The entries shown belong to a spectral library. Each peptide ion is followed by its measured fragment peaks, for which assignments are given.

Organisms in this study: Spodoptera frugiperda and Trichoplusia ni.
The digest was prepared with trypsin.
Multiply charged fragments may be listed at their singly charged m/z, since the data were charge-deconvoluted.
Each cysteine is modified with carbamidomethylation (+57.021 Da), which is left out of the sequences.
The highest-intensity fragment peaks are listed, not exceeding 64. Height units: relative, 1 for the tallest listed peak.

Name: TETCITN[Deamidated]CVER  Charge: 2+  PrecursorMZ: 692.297
(1153.4967 0.435) y9
(1135.4838 0.036) y9-H2O
(1109.4692 0.052)
(1062.4851 0.022)
(1052.4489 0.334) y8
(1045.4696 0.029)
(1035.4231 0.037) y8-NH3
(1034.4386 0.035) y8-H2O
(892.4178 0.582) y7
(779.3341 1.000) y6
(762.3105 0.025) y6-NH3
(735.3067 0.037)
(678.2864 0.242) y5
(674.3787 0.032)
(673.3907 0.032)
(661.2615 0.022) y5-NH3
(627.3579 0.080)
(563.2604 0.444) y4
(546.2352 0.029) y4-NH3
(492.1755 0.028) b4
(474.1658 0.060) b4-H2O
(446.1701 0.026)
(403.2291 0.050) y3
(401.1665 0.040)
(383.1560 0.074)
(377.1123 0.029) TN[Deamidated]C internal
(375.1703 0.045) TCI internal
(373.1173 0.032)
(359.2032 0.038)
(355.1066 0.051)
(349.1711 0.028)
(332.1443 0.105) b3
(331.1615 0.046)
(314.1341 0.107) b3-H2O
(304.1611 0.084) y2
(287.1347 0.029) y2-NH3
(284.1606 0.072)
(274.1219 0.035) CI internal
(262.0858 0.321) TC internal
(249.1595 0.044)
(246.1270 0.125) CI-CO internal
(244.0732 0.034) TC-H2O internal
(234.0903 0.068) TC-CO internal
(231.0974 0.692) b2
(227.0483 0.067)
(215.1390 0.026) IT internal
(213.0868 0.051) b2-H2O
(203.1026 0.676) a2
(187.0712 0.025)
(185.0920 0.115)
(175.1190 0.345) y1
(170.0447 0.032)
(168.0655 0.118)
(159.0764 0.032)
(158.0925 0.028) y1-NH3
(153.0658 0.026)
(147.1129 0.030)
(145.0971 0.022)
(140.0706 0.158)
(138.0549 0.044)
(136.0757 0.091)
(133.0430 0.121) immonium C(cam)
(129.1021 0.032)
(119.0817 0.238)
Conf.: confident

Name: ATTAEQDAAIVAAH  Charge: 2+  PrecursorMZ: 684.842
(1303.6533 0.297)
(1108.4532 0.089)
(1097.5388 0.100)
(1051.5906 0.634)
(1044.4548 0.183)
(1024.5043 0.132) y10
(1000.4834 0.094)
(973.4197 0.203)
(954.5377 0.108)
(895.4661 0.106) y9
(878.4394 0.160) y9-NH3
(767.4037 0.203) y8
(761.3403 0.122)
(581.3494 0.140) y6
(514.2714 0.092)
(510.3094 0.185) y5
(497.1991 0.116)
(439.2200 0.444)
(426.1602 0.084)
(397.2202 0.452) y4
(397.1710 0.579)
(371.1934 0.135) DAAI internal
(369.1792 0.169)
(359.2398 0.967)
(357.2131 0.107)
(355.1244 0.114)
(345.1752 0.118) b4
(327.1670 0.237) b4-H2O
(326.1346 0.228)
(318.1504 0.199)
(310.1762 0.589)
(304.1590 0.152)
(298.1508 0.535) y3
(271.1761 0.231)
(258.1084 0.221) DAA internal
(256.1300 0.816) b3-H2O
(246.1812 0.427)
(244.0928 0.122)
(240.0981 0.165)
(238.1186 0.451)
(229.1182 0.345)
(227.1145 0.426) y2
(226.1187 0.106)
(219.0798 0.184)
(212.1026 0.121)
(211.1078 0.130)
(210.1240 0.101)
(201.0869 0.161)
(185.0919 0.119)
(175.1191 0.893)
(174.0664 0.104)
(173.0922 0.493) b2
(158.0923 0.144)
(157.1335 0.094)
(156.0767 1.000) y1
(155.0815 0.338) b2-H2O
(147.1128 0.711)
(145.0972 0.430) a2
(136.0758 0.395)
(130.0864 0.432)
(129.1024 0.885)
(127.0868 0.163)
(120.0810 0.228)
(110.0716 0.335) immonium H
Conf.: confident